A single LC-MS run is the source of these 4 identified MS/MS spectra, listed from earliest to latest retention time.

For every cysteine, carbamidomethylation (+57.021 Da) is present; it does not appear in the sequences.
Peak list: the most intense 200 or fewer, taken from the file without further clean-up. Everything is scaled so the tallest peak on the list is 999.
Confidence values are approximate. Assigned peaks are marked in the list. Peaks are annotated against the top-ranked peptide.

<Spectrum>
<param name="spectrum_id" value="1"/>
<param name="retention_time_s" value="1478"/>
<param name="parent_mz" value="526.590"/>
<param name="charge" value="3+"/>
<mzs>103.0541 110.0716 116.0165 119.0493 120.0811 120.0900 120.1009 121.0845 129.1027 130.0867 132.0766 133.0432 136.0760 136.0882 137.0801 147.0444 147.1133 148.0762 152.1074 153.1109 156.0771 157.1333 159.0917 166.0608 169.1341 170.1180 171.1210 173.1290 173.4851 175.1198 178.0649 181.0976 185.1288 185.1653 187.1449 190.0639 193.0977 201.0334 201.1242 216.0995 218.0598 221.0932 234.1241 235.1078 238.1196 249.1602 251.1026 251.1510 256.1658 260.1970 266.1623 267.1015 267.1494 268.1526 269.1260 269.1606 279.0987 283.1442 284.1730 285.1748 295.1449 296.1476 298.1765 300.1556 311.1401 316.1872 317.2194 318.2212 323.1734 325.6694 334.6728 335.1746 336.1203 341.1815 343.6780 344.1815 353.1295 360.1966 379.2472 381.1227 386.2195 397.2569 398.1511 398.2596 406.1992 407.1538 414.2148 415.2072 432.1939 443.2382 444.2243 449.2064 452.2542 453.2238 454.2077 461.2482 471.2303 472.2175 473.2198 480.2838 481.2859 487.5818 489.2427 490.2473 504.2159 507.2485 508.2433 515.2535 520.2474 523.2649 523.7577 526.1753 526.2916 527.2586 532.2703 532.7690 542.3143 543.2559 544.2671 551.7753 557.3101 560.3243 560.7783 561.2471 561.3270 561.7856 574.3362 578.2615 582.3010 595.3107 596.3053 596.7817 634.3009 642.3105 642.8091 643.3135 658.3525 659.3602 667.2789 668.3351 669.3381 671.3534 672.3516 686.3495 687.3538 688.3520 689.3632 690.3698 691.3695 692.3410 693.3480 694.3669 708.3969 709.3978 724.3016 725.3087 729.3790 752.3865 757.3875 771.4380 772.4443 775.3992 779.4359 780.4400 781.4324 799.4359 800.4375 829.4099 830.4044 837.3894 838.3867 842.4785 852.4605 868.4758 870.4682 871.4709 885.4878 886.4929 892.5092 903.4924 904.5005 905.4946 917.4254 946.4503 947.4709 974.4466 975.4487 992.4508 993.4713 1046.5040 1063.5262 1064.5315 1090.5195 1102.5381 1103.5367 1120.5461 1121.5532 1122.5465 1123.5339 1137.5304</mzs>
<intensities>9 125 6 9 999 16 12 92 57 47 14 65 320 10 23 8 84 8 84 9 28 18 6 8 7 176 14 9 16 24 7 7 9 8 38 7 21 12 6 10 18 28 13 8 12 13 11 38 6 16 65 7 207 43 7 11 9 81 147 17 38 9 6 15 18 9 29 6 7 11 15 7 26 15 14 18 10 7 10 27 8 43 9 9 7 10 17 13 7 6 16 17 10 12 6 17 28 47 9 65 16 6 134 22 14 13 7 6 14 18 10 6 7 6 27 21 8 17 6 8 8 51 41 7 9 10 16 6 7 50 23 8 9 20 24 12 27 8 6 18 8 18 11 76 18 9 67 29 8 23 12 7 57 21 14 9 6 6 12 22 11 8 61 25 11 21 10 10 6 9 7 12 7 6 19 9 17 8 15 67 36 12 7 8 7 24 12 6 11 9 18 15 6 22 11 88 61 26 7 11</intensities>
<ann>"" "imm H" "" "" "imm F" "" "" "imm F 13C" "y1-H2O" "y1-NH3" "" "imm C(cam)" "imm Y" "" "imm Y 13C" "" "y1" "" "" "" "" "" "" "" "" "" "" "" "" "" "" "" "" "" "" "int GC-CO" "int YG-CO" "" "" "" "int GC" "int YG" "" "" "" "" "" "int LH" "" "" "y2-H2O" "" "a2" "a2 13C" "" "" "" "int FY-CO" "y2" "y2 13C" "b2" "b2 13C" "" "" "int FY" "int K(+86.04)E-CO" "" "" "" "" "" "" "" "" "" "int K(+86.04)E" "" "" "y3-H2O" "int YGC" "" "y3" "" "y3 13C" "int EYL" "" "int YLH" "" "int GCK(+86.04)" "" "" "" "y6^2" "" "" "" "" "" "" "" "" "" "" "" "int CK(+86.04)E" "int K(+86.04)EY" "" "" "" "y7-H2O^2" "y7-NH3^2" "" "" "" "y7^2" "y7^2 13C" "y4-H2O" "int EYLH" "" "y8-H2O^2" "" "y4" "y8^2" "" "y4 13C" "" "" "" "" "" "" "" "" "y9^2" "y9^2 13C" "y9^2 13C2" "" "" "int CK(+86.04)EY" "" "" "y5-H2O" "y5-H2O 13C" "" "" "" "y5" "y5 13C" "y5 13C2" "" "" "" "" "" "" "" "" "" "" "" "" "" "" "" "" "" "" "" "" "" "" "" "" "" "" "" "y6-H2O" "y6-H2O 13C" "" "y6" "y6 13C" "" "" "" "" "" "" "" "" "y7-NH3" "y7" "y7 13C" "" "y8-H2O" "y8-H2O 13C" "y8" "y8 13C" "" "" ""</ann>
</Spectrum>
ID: FFYGCK(+86.04)EYLHK, fairly confident
Modifications: hydroxyisobutyrylation on K6
Monoisotopic mass: 1576.7384 Da
Intensity explained: 61%
Species: Mus musculus
Precursor neutral mass: 1576.748 Da

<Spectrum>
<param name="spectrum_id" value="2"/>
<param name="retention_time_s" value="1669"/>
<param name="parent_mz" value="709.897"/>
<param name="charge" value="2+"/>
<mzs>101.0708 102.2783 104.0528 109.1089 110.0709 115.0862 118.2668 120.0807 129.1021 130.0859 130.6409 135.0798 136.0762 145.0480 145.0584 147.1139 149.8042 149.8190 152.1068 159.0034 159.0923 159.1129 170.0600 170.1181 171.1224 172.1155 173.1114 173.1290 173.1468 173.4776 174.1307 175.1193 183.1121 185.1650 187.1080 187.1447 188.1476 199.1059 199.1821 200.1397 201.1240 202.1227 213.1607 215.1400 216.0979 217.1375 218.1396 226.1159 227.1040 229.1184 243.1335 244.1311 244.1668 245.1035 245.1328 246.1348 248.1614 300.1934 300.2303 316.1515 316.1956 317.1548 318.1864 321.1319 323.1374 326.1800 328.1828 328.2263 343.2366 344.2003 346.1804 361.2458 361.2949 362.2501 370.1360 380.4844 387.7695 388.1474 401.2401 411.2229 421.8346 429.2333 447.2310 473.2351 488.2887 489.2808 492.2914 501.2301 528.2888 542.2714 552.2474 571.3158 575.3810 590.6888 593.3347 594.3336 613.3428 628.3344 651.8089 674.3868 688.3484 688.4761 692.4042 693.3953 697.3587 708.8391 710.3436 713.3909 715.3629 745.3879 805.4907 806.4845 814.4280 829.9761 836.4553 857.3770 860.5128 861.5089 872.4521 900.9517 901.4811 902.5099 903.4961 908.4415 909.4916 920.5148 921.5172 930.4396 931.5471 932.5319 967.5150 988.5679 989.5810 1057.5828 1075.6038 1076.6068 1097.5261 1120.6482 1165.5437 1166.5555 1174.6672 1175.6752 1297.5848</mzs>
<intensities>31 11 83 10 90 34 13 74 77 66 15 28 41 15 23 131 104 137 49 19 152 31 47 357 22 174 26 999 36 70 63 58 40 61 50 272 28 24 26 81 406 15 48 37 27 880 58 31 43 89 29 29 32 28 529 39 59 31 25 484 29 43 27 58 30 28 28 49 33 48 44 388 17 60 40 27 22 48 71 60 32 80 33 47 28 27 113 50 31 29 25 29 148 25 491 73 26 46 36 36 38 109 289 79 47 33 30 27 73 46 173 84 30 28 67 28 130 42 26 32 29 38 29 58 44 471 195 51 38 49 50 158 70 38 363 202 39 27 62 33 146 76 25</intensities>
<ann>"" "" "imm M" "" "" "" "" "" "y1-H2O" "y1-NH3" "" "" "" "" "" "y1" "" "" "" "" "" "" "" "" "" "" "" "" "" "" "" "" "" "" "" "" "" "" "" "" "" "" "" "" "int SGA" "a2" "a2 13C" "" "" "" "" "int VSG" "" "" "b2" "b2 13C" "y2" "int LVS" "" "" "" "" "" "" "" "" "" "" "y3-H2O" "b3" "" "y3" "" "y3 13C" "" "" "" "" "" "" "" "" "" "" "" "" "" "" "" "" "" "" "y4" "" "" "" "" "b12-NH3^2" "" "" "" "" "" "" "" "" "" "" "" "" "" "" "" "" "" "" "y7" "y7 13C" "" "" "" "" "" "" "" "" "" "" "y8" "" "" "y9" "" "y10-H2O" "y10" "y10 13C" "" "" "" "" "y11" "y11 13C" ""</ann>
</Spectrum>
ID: MLVSGAGDIK(+86.04)LTK, fairly confident
Modifications: hydroxyisobutyrylation on K10
Monoisotopic mass: 1417.7851 Da
Intensity explained: 31%
Precursor neutral mass: 1417.779 Da

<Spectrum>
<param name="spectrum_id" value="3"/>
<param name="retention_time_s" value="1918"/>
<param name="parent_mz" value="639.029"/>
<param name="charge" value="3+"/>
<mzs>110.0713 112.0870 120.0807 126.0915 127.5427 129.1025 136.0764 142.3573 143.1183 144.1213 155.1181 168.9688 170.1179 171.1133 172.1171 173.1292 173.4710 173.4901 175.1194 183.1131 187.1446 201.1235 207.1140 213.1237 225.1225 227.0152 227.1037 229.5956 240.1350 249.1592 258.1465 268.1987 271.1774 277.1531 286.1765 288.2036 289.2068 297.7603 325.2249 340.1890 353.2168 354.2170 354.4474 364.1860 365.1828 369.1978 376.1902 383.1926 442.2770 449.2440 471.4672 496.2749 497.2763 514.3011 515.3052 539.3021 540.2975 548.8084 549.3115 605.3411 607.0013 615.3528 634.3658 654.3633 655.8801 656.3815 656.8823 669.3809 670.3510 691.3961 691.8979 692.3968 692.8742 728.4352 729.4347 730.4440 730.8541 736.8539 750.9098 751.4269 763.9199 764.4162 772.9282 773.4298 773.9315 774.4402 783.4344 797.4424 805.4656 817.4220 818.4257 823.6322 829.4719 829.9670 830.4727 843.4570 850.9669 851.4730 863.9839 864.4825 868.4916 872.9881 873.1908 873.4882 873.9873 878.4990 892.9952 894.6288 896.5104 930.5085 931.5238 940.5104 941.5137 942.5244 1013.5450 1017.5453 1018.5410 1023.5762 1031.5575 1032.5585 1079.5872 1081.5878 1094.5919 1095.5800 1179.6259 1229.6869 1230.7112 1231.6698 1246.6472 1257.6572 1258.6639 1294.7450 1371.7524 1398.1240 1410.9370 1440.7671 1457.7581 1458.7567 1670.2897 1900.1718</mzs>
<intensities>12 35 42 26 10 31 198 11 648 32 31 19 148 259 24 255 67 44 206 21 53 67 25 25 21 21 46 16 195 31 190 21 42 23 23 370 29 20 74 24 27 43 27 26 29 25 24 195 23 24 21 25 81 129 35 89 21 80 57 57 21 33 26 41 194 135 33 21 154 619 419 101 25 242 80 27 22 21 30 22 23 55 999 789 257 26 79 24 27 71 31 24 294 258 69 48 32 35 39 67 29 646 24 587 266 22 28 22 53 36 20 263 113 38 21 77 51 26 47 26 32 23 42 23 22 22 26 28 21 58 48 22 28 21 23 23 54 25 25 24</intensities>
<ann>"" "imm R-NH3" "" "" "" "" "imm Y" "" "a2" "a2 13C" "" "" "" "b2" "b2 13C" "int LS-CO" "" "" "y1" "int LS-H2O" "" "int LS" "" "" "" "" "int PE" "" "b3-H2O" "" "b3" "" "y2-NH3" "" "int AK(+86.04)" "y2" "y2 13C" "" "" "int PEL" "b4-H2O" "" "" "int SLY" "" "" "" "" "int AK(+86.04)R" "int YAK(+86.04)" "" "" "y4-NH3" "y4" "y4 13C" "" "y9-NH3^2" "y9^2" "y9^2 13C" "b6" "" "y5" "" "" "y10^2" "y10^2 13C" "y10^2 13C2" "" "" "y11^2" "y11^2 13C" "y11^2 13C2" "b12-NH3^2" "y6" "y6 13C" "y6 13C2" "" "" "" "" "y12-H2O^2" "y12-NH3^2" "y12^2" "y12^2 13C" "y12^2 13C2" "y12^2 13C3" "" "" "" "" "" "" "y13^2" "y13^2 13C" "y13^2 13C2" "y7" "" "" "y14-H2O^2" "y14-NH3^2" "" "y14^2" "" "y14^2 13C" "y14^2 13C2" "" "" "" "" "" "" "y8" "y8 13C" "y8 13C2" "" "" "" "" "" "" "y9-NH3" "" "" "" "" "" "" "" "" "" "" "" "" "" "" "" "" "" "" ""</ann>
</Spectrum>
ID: GLSLYAK(+86.04)RPDITPELR, fairly confident
Modifications: hydroxyisobutyrylation on K7
Monoisotopic mass: 1914.0575 Da
Intensity explained: 77%
Species: Mus musculus
Precursor neutral mass: 1914.065 Da

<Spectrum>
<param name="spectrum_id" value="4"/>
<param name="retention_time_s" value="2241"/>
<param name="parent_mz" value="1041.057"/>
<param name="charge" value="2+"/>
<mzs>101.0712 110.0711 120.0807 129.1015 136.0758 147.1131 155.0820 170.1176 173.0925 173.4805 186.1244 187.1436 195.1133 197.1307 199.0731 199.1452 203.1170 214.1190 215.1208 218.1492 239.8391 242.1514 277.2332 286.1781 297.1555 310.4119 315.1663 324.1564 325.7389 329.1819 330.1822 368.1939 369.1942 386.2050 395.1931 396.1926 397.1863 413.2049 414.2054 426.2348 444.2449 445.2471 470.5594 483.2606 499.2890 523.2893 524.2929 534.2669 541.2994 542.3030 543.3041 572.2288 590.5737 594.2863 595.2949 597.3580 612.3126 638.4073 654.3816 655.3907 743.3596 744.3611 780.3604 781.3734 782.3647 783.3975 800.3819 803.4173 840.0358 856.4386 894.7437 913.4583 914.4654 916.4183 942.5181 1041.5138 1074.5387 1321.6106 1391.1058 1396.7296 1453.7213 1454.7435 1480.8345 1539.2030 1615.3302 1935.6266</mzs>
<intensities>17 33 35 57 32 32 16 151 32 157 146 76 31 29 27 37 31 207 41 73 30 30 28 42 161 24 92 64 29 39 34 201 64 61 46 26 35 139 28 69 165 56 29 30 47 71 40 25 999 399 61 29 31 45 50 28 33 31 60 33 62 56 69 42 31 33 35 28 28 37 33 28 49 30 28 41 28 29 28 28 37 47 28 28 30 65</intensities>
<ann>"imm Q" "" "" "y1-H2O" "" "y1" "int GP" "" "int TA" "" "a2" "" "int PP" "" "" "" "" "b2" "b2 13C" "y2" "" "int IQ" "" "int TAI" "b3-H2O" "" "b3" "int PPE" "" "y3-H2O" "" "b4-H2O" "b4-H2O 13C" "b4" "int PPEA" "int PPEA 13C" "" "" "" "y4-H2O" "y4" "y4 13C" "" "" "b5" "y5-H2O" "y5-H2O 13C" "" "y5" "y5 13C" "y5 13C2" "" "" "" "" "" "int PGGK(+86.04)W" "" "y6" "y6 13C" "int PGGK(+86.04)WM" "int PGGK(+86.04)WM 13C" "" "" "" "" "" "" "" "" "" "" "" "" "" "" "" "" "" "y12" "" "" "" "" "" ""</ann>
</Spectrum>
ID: NVTAIQGPGGK(+86.04)WMIPPEAK selected as M+1, fairly confident
Modifications: hydroxyisobutyrylation on K11
Monoisotopic mass: 2079.0823 Da
Intensity explained: 64%
Species: Mus musculus
Precursor neutral mass: 2080.099 Da (M+1 peak)

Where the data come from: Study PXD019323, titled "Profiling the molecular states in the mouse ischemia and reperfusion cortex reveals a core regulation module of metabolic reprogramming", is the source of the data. The sample was prepared from Mus musculus. The digest was prepared with trypsin. How were the spectra acquired? On Q Exactive Plus, using HCD.